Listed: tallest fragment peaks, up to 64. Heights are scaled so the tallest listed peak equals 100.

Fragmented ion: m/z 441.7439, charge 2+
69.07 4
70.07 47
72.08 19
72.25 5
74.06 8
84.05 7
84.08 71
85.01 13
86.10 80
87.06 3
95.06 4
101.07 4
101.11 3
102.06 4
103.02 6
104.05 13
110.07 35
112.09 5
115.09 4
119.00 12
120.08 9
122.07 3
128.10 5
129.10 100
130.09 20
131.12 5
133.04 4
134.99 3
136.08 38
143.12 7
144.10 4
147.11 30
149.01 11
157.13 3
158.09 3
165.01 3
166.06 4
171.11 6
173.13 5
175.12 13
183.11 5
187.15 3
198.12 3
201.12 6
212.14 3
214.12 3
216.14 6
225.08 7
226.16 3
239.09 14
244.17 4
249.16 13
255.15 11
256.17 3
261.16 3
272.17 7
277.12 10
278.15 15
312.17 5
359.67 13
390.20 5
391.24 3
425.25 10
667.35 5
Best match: SKEFIMK [fairly high, 95%]
Elemental formula: C40H67N9O11S
Monoisotopic mass: 881.4681 Da
Matched intensity: 48%
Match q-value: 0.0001
Neutral mass: 881.473 Da
Residues whose order the peaks leave open: S1-K2, E3-F4
Interpreted peaks: imm. E-H2O = 84.05; imm. K-NH3 = 84.08; imm. L/I = 86.10; imm. K = 101.11; imm. E = 102.06; imm. M = 104.05; imm. F = 120.08; y1-H2O = 129.10; y1-NH3 = 130.09; y1 = 147.11; b2-H2O = 198.12; b2 = 216.14; y2 = 278.15; int EFI = 390.20; y3 = 391.24; y5 = 667.35

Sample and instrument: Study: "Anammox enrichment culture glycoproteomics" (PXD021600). Organisms in this study: Candidatus Kuenenia stuttgartensis and Candidatus Brocadia sapporoensis. Sample details: material: enrichment culture biomass. Proteins were proteolysed with trypsin. Note that the data were acquired on Q Exactive with HCD fragmentation.